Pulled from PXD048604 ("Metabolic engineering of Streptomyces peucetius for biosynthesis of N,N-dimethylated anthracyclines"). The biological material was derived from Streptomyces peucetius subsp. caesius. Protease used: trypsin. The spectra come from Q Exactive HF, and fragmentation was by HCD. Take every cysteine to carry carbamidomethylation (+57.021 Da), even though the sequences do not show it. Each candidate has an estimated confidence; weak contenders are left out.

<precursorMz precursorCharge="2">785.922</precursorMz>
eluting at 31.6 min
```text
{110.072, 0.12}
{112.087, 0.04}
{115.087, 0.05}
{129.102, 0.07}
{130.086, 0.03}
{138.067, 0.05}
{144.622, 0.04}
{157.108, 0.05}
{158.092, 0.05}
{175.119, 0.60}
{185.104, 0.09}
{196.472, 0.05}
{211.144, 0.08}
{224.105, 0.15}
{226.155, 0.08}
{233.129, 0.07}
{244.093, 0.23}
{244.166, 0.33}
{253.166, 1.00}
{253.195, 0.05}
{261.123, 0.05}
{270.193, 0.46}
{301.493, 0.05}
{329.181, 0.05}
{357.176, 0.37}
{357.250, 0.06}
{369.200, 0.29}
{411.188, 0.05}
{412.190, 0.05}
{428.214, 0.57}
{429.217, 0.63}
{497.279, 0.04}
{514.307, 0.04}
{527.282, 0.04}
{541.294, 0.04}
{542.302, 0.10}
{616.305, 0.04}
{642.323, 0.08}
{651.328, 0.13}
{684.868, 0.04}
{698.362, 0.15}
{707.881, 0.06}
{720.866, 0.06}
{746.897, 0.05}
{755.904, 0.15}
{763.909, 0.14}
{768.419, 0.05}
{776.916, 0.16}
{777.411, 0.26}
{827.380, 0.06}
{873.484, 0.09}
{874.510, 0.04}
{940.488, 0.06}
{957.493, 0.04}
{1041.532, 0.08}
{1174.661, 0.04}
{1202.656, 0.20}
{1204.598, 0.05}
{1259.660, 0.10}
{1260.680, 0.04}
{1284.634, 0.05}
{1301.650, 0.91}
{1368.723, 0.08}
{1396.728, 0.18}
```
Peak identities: 175.119 = y1 +R | 369.200 = y3 +GH | 698.362 = y6 +VTE | 940.488 = y8 +LE | 1041.532 = y9 +T | 1204.598 = y10 +Y | 1301.650 = y11 +P | 651.328 = y11++ | 270.193 = b2 +IR | 873.484 = b7 | 1259.660 = b11 | 1396.728 = b12 +H | 157.108 = y1-H2O | 158.092 = y1-NH3 | 1284.634 = y11-NH3 | 642.323 = y11-H2O++ | 720.866 = y12-NH3++ | 253.166 = b2-NH3 | 1368.723 = a12 | 776.916 = prec-H2O++ | 777.411 = prec-NH3++ | 233.129 = int. PY-CO | 261.123 = int. PY | 110.072 = imm. H | 112.087 = imm. R-NH3
Candidates:
* IRPYTLEVTEGHR [99%]
Mods: none
Molecular formula: C69H111N21O21
Cleavages seen: 8 of 12
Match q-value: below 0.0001
Protein match: Ribonuclease J (rnj, A0ABY6IG02)
Observed mass: 1569.829 Da
Residues the ladder does not order: I1-R2, L6-E7, V8-E10